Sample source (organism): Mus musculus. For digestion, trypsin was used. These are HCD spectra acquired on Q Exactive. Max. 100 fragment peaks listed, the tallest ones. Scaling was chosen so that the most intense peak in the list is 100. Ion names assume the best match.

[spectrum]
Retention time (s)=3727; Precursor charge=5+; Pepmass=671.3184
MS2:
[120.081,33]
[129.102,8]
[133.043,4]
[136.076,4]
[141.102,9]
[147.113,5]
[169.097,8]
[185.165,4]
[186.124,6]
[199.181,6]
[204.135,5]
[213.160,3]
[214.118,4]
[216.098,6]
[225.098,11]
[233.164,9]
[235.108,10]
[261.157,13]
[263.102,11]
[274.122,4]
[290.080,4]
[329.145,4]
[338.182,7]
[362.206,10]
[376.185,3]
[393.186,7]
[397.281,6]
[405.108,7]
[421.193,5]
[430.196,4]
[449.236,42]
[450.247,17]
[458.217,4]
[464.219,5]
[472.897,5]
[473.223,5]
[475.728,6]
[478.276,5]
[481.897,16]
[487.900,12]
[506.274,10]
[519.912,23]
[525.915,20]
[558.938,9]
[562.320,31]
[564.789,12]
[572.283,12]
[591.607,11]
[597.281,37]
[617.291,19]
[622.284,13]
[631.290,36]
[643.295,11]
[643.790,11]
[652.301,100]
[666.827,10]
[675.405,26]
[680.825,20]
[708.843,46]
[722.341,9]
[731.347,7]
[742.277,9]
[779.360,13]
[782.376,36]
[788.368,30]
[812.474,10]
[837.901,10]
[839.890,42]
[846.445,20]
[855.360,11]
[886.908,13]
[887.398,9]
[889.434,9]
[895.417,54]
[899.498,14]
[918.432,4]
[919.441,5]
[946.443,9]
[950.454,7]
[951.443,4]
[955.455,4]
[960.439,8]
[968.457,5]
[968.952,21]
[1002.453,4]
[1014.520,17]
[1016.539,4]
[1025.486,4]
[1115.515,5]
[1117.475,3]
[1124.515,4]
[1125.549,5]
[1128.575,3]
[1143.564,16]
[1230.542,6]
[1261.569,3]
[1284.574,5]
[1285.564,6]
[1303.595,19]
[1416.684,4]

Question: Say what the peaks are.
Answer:
120.081: imm(F)
129.102: y1-H2O
133.043: imm(C(cam))
136.076: imm(Y)
141.102: a2
147.113: y1
169.097: b2
186.124: y2-H2O
204.135: y2
214.118: internal NV
216.098: internal TN
225.098: internal SH
235.108: internal DF-CO
261.157: y3
263.102: internal DF
274.122: internal LC(+57.02)
290.080: internal C(+57.02)E
329.145: internal NVD
338.182: internal SHI
362.206: y4
376.185: internal DFL
393.186: b4
405.108: internal C(+57.02)ED
421.193: b12^3
430.196: internal TNVD
449.236: y5
450.247: y9^2
472.897: y13^3
475.728: b9^2
478.276: a5
487.900: b14^3
506.274: b5
525.915: b15^3
558.938: b16^3
562.320: y6
572.283: y11^2
597.281: b17^3
622.284: b12-H2O^2
631.290: b12^2
643.295: y12-H2O^2
643.790: y12-NH3^2
652.301: y12^2
675.405: y7
680.825: b13^2
708.843: y13^2
722.341: b14-H2O^2
731.347: b14^2
779.360: b15-H2O^2
782.376: y14^2
788.368: b15^2
837.901: b16^2
839.890: y15^2
886.908: b17-NH3^2
889.434: y16^2
895.417: b17^2
899.498: y9
946.443: y17^2
950.454: b9
960.439: b18-NH3^2
968.952: b18^2
1014.520: y10
1025.486: b19^2
1124.515: b11
1125.549: y11-H2O
1143.564: y11
1261.569: b12
1303.595: y12
1416.684: y13

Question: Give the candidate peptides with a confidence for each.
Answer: APSHIYSGHSSHVTNVDFLC(+57.02)EDSHLISTGGK [very strong, 99%]